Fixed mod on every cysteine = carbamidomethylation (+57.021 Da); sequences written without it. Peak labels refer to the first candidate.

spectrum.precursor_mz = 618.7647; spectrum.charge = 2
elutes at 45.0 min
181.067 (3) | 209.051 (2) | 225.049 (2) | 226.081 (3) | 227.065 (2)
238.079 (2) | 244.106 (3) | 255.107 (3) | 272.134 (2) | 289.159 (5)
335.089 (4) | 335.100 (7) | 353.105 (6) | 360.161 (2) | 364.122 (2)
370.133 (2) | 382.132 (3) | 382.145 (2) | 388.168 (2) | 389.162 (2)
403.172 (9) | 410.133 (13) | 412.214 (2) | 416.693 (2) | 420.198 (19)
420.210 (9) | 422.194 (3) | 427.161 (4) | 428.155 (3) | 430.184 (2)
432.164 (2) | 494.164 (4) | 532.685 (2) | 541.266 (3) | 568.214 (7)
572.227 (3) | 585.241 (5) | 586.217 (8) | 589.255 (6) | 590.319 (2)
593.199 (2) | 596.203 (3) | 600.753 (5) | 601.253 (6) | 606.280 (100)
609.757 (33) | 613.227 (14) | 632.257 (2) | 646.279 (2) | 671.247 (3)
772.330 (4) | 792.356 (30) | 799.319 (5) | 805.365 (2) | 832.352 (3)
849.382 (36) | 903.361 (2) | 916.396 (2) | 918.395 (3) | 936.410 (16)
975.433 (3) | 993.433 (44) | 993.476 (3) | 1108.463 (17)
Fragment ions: 606.28 (y4), 993.43 (y8), 849.38 (y6), 609.76 (parent-H2O 2+), 792.36 (y5), 420.20 (y3), 1108.46 (y9), 936.41 (y7), 613.23 (b6-H2O), 403.17 (y3-NH3), 589.26 (y4-NH3), 289.16 (y2), 799.32 (b7-H2O), 427.16 (b5-H2O), 226.08 (b2-H2O), 832.35 (y6-NH3), 244.11 (internal GW), 975.43 (y8-H2O), 918.40 (y7-H2O), 370.13 (b4-H2O), 430.18 (internal GWW), 272.13 (y2-NH3), 388.17 (y5-NH3 2+), 227.07 (b2-NH3)
Best candidate: QDGSGWWMNR, almost certain
Modified residues: none | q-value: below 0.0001 | Observed mass: 1235.515 Da

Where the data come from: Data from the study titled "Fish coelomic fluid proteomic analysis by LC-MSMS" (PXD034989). Digest: trypsin. Analysis was carried out on timsTOF Pro.